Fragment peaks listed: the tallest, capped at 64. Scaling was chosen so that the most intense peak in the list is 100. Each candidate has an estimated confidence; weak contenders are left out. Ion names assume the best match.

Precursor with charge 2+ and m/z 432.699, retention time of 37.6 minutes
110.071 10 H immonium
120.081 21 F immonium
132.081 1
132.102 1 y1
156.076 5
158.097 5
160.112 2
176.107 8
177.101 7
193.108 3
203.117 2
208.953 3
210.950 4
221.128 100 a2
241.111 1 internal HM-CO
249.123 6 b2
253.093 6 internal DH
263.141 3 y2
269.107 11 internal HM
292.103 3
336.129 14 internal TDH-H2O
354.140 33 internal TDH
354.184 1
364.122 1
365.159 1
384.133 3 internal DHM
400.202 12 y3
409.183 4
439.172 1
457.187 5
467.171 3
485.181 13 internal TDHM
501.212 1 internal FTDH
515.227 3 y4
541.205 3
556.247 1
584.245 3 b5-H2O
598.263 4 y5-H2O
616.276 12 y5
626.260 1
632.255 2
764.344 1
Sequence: TFTDHML (98%)
Formula: C38H57N9O12S | Organism: Homo sapiens | Precursor neutral mass: 863.383 Da

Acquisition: Organism: Homo sapiens. For these spectra the fragmentation method was HCD.